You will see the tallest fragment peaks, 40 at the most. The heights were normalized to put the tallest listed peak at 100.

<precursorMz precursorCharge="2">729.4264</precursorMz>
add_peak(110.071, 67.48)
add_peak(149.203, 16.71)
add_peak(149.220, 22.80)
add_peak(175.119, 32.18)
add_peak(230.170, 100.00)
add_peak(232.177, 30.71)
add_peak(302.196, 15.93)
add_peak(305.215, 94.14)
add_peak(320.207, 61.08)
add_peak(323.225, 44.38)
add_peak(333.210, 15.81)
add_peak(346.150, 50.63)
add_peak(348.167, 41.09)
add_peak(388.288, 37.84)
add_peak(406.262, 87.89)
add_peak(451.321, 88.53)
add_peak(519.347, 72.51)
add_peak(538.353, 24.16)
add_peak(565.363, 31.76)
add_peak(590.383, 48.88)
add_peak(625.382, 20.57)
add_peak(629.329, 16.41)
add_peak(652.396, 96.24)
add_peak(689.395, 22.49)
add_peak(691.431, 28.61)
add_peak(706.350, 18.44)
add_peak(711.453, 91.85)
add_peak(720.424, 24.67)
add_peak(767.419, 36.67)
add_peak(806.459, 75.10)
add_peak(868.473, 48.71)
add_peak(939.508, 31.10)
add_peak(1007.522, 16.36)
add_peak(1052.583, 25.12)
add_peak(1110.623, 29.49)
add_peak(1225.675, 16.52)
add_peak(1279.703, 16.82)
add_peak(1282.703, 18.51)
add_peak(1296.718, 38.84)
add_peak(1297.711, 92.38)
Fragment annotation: 451.32 [y1+], 565.36 [y2+], 652.40 [y3+], 767.42 [y4+], 868.47 [y5+], 939.51 [y6+], 1052.58 [y7+], 406.26 [b1+], 519.35 [b2+], 590.38 [b3+], 691.43 [b4+], 806.46 [b5+], 720.42 [precursor-H2O++], 305.22 [intact tag]
Proposed sequence: (tmtpro)-TLATDSNK(tmtpro)
Estimated confidence: high, 99%
Competing matches: nothing close
PTMs: a TMTpro tag on the N-terminus and a TMTpro tag on K8 | Chemical formula: C50[13C]14H110N12[15N]4O21 | Theoretical neutral mass: 1456.8383 Da | Precursor error: -0.0 ppm | Share of listed intensity explained: 45% | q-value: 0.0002 | Neutral mass: 1456.838 Da | Residues whose order the peaks leave open: none

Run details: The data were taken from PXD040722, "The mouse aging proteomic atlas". Species of origin: Mus musculus. Conditions of this sample: strain: C57BL/6J; genotype: wild type; mixed in run: ages 6, 15, 24 and 30 months. Digestion protease: trypsin. Instrument: Orbitrap Fusion Lumos.